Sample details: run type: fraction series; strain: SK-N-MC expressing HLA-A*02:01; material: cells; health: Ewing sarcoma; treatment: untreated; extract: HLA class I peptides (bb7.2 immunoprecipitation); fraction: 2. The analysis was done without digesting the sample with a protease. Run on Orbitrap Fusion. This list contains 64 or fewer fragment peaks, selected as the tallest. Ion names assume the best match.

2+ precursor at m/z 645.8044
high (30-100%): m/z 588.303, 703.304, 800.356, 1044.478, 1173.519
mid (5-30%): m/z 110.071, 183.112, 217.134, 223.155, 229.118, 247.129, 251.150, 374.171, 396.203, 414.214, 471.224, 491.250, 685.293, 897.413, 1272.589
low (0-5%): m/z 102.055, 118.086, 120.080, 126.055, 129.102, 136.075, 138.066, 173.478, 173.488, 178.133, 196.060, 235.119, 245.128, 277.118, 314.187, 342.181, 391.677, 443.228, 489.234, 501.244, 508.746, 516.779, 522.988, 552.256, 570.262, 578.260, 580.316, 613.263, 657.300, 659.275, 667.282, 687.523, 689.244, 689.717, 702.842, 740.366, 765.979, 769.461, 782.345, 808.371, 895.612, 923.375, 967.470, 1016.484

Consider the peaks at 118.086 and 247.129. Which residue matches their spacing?
Here the gap is 129.043, a match for glutamate (E) with its residue mass of 129.043.

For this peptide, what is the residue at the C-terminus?
V (valine).

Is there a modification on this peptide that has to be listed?
No reportable modification.

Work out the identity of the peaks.
imm(E)	102.055
imm(H)	110.071
y1	118.086
imm(F)	120.080
imm(Y)	136.075
int. PF-28	217.134
a2	223.155
y2-18	229.118
int. PF	245.128
y2	247.129
b2	251.150
int. FE	277.118
int. PPF	342.181
int. PFE	374.171
b7-18(2+)	391.677
b3-18	396.203
b3	414.214
int. PPFE	471.224
y4	491.250
b4	501.244
b5-18	570.262
b10-18(2+)	578.260
y5	588.303
b6-18	685.293
b6	703.304
b7-18	782.345
b7	800.356
b8	897.413
a9	1016.484
b9	1044.478
b10	1173.519

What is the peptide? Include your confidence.
HIYSSDPPFEV - 0.99

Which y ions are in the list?
y1, y2, y4 and y5.

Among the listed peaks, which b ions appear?
b2, b3, b4, b6, b7, b8, b9 and b10.